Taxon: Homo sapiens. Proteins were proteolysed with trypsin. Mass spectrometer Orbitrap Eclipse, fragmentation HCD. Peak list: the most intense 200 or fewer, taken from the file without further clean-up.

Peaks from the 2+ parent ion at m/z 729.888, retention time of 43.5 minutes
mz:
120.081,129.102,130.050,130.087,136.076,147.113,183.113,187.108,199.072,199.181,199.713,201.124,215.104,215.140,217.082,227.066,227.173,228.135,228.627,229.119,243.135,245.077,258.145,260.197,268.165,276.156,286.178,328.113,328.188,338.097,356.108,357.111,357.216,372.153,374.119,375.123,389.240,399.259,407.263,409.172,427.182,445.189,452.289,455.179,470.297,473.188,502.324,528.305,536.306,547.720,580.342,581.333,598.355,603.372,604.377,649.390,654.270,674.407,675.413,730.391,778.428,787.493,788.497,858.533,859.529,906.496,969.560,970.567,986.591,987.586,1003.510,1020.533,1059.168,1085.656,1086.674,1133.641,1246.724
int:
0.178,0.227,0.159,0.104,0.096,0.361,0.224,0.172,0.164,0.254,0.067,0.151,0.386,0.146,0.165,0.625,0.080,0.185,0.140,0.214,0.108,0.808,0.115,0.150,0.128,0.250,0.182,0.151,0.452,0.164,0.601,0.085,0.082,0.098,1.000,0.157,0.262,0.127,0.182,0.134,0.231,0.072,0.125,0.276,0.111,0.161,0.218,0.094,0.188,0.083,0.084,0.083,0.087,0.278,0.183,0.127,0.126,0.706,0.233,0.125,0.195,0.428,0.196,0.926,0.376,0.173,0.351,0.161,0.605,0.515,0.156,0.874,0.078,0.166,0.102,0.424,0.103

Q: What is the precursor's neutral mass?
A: The m/z less the proton mass (1.00728), all multiplied by 2, is 1457.761 Da.

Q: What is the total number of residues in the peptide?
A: Peptide length = 13 residues.

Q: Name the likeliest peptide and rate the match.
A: EDEVQAIATLIEK (0.99)

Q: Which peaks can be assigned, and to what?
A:
m/z 129.102: y1-H2O
m/z 130.087: y1-NH3
m/z 147.113: y1
m/z 201.124: int. EV-CO
m/z 215.140: int. TL
m/z 217.082: a2
m/z 227.066: b2-H2O
m/z 228.135: int. VQ
m/z 229.119: int. EV
m/z 243.135: int. IE
m/z 245.077: b2
m/z 258.145: y2-H2O
m/z 268.165: int. IAT-H2O
m/z 276.156: y2
m/z 286.178: int. IAT
m/z 356.108: b3-H2O
m/z 357.111: b3-H2O M+1
m/z 357.216: int. AIAT
m/z 374.119: b3
m/z 375.123: b3 M+1
m/z 389.240: y3
m/z 399.259: int. IATL
m/z 455.179: b4-H2O
m/z 473.188: b4
m/z 502.324: y4
m/z 603.372: y5
m/z 604.377: y5 M+1
m/z 654.270: b6-H2O
m/z 674.407: y6
m/z 675.413: y6 M+1
m/z 787.493: y7
m/z 788.497: y7 M+1
m/z 858.533: y8
m/z 859.529: y8 M+1
m/z 969.560: y9-NH3
m/z 970.567: y9-NH3 M+1
m/z 986.591: y9
m/z 987.586: y9 M+1
m/z 1085.656: y10